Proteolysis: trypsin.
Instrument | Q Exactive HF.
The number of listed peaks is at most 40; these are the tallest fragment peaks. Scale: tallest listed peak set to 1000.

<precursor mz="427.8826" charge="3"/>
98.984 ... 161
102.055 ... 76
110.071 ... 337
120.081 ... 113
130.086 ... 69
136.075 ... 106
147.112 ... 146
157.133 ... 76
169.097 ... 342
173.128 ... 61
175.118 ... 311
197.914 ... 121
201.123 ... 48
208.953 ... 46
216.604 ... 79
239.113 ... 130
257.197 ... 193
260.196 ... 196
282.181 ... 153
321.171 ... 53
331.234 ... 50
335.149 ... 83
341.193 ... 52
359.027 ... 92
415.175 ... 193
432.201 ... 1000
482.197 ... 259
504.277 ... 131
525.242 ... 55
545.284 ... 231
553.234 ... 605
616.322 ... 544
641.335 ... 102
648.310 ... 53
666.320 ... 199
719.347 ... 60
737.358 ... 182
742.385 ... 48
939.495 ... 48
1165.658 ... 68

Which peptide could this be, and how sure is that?
HTQDALALPC[+57.0215]R
Match confidence: 99%
Also possible: none

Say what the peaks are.
y3: 432.20
b5: 553.23
y5: 616.32
imm(H): 110.07
y1: 175.12
b4: 482.20
y4: 545.28
b6: 666.32
y3-17: 415.18
b7: 737.36
internal ALP: 282.18
b2: 239.11
y2: 335.15
y3^2+: 216.60
b7-18: 719.35
a5: 525.24
b6-18: 648.31

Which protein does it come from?
SH2 domain-containing protein (A0A5K4FAP3), residues 1754 to 1764; the same sequence is also encoded elsewhere (other genes: 1).

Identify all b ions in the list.
b2, b4, b5, b6 and b7.